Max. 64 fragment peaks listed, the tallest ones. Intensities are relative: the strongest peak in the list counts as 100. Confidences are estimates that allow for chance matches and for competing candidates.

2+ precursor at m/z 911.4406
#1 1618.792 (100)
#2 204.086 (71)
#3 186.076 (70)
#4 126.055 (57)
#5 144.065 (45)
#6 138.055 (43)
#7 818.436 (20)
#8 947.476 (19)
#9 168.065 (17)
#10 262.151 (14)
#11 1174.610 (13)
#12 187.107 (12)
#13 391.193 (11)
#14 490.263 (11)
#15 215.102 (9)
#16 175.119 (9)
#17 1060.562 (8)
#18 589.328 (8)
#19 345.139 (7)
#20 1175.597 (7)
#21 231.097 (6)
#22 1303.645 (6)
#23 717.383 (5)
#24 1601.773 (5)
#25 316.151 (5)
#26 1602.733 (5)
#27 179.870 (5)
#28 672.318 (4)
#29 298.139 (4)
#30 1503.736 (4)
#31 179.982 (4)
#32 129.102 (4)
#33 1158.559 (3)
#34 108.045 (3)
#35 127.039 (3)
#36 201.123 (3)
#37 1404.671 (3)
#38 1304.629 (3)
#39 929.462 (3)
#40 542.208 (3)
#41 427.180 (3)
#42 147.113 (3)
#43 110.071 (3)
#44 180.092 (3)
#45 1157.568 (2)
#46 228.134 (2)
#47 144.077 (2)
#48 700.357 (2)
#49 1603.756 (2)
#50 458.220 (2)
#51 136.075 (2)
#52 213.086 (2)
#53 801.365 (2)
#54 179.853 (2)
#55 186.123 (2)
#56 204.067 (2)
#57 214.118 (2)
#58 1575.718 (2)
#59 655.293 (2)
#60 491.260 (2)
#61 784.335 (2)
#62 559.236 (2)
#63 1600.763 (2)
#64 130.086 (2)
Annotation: 138.055 oxonium HexNAc fragment; 144.065 oxonium HexNAc fragment; 168.065 oxonium HexNAc-2H2O; 175.119 y1+; 186.076 oxonium HexNAc-H2O; 187.107 a2+; 201.123 VT internal; 204.086 oxonium HexNAc; 213.086 TE-H2O internal; 215.102 b2+; 228.134 NL internal; 231.097 TE internal; 262.151 y2+; 298.139 b3-H2O+; 316.151 b3+; 345.139 TEN internal; 391.193 y3+; 427.180 b4-H2O+; 458.220 TENL internal; 490.263 y4+; 542.208 b5-NH3+; 559.236 b5+; 589.328 y5+; 655.293 b6-NH3+; 672.318 b6+; 700.357 y6-NH3+; 717.383 y6+; 784.335 b7-NH3+; 801.365 b7+; 818.436 y7+; 929.462 y8-H2O+; 947.476 y8+; 1060.562 y9+; 1157.568 y10-NH3+; 1174.610 y10+; 1303.645 y11+; 1618.792 Y0+
Candidate peptides:
1) DVTENLETQVVESR, carrying O-linked sugar of composition HexNAc1 (+203.079 Da) at an undetermined site | probable, 90%
Precursor neutral mass: 1820.867 Da

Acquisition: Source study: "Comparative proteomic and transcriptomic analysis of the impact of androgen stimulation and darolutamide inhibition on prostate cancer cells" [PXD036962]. Species: Homo sapiens. Experimental condition: strain: VCaP; material: prostate cancer cell line. Proteolysis: trypsin. How were the spectra acquired? On Q Exactive Plus, using HCD.